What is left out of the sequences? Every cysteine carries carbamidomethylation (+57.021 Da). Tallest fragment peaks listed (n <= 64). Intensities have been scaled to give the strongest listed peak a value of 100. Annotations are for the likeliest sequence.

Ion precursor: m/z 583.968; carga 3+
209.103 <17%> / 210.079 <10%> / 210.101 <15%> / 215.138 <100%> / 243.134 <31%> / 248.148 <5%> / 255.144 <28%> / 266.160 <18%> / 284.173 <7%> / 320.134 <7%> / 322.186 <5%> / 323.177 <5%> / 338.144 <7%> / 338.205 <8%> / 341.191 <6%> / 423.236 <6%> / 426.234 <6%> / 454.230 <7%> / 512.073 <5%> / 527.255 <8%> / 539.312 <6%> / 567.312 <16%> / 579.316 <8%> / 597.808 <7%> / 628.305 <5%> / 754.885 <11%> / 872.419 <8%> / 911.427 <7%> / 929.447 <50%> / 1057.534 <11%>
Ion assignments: 209.103 int(AH), 215.138 a2, 243.134 b2, 266.160 y2-H2O, 284.173 y2, 320.134 int(EAH-H2O), 338.144 int(EAH), 338.205 b3-H2O, 341.191 y3, 527.255 y5, 597.808 y11++, 628.305 y6, 872.419 y8, 911.427 y9-H2O, 929.447 y9, 1057.534 y10
Peptide call: EILEAHKGPFTGEGHK
Reliability: 99%
Also possible: none close
PTMs: none
Explained intensity: 69%
Cleavages seen: 9 of 15
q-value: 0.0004
Source protein: Photosystem I P700 chlorophyll a apoprotein A1 (psaA, P17154)
Residues the ladder does not order: E1-I2, L3-A5, P9-F10, G12-E13, H15-K16

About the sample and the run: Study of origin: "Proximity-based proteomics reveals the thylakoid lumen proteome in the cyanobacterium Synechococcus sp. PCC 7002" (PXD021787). The study's record names Synechococcus sp. and Picosynechococcus sp. PCC 7002. Experimental condition: strain: PCC 7002; material: cells; medium: A+ medium, 37 °C, continuous light; treatment: biotin-phenol 2.5 mM 30 min then H2O2 10 mM 1 min (APEX2 labelling); extract: streptavidin enrichment of biotinylated proteins, on-bead trypsin digest. Digestion: trypsin. Instrument for these spectra: Q Exactive HF-X. The software merged each recognised isotope cluster into one peak at charge 1.